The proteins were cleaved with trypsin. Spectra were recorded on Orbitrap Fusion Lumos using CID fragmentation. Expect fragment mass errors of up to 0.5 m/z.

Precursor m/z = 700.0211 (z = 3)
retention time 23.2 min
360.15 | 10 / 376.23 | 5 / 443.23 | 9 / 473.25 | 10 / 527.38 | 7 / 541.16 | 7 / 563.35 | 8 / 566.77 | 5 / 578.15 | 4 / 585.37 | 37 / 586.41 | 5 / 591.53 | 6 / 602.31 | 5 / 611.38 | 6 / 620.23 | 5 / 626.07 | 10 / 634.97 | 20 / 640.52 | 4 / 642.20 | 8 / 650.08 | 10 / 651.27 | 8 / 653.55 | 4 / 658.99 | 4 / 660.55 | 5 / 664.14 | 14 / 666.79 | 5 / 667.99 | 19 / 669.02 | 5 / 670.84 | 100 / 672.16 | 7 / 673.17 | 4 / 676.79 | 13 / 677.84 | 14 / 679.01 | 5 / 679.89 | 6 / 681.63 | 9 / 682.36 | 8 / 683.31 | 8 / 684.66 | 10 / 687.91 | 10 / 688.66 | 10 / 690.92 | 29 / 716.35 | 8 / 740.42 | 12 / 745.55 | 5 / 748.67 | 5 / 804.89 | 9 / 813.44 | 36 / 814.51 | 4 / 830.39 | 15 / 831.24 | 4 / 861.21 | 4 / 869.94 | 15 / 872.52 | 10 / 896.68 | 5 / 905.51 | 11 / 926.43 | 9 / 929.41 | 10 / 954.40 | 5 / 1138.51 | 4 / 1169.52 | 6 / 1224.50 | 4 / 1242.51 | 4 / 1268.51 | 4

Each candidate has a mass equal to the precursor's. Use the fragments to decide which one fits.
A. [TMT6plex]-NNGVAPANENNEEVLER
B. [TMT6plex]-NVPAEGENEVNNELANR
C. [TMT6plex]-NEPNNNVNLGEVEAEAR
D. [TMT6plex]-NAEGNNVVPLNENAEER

Answer: B, [TMT6plex]-NVPAEGENEVNNELANR. For the b and y ions, the match counts are 1 for A, 15 for B, 4 for C and 3 for D.

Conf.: confident
Marked peaks:
360.15  y3
443.23  b2
473.25  y4
585.37  b9++
602.31  y5
611.38  b4
626.07  b10-H2O++
634.97  b10++
670.84  y12-H2O++
679.89  y12++
716.35  y6
740.42  b5
813.44  b13++
830.39  y7
831.24  y7 isotope
869.94  b14++
905.51  b15++
926.43  b7
929.41  y8
1169.52  b9
1268.51  b10